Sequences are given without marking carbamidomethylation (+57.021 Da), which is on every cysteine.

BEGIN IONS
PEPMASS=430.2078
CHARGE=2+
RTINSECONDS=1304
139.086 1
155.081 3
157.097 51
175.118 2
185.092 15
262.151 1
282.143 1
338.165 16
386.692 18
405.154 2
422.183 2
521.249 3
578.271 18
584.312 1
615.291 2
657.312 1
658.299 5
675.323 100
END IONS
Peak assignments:
y1 +R 175.118
y2 +S 262.151
y3 +C 422.183
y4 +V 521.249
y5 +G 578.271
y6 +P 675.323
y6 2+ 338.165
y7 2+ +P 386.692
b2 +SP 185.092
b3 +P 282.143
y3-NH3 405.154
y6-H2O 657.312
y6-NH3 658.299
a2 157.097
internal-PG 155.081
Match: SPPGVCSR (99%)
Modifications: only the fixed ones
Formula: C34H58N12O12S
Calculated monoisotopic mass: 858.4018 Da
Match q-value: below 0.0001
Protein match: Alpha-2-antiplasmin (SERPINF2, P08697)
Residues: 65-72
Organism: Homo sapiens

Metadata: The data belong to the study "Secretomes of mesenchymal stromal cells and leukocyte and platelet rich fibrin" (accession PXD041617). Origin (species): Homo sapiens. The proteins had been digested by trypsin. Acquisition details: instrument LTQ Orbitrap Elite, fragmentation HCD.